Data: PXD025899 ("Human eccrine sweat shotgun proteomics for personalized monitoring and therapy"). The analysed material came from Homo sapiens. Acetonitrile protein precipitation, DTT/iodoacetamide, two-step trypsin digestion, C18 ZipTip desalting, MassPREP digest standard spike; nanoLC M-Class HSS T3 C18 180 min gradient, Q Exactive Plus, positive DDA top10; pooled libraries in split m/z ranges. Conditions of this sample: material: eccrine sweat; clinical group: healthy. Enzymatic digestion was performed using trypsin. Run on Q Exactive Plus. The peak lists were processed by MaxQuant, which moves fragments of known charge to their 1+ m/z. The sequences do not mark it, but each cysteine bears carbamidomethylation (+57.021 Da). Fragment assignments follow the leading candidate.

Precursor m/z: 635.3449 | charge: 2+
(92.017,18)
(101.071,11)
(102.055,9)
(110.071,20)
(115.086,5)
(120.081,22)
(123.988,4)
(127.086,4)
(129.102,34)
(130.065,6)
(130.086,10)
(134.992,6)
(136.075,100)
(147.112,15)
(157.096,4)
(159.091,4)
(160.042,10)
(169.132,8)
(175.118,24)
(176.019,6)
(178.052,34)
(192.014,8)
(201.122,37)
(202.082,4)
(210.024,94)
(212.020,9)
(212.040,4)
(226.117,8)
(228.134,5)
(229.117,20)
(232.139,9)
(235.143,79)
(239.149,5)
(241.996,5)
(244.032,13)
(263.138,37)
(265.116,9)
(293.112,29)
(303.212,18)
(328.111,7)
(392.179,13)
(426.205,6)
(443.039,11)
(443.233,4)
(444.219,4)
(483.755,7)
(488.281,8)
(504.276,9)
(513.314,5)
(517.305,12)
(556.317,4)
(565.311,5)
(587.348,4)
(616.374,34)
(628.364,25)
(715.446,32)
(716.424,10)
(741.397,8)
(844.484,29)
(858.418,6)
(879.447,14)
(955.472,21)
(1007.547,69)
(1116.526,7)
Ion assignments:
- 147.112: y1
- 303.212: y2
- 517.305: y4
- 616.374: y5
- 715.446: y6
- 844.484: y7
- 1007.547: y8
- 504.276: y8^2
- 263.138: b2
- 426.205: b3
- 129.102: y1-18
- 130.086: y1-17
- 235.143: a2
- 201.122: EV-28 internal
- 229.117: EV internal
- 265.116: YE-28 internal
- 293.112: YE internal
- 392.179: VYE internal
- 102.055: Imm-E
- 136.075: Imm-Y
Best match: YVYEVVVDRK 99%
Formula: C59H92N14O17; Monoisotopic mass: 1268.6765 Da; Precursor error: -1.0 ppm; Share of listed intensity explained: 55%; Cleavages seen: 7 of 9; Protein's organism: Homo sapiens; Order not shown by the fragments: Y1-V2, V7-D8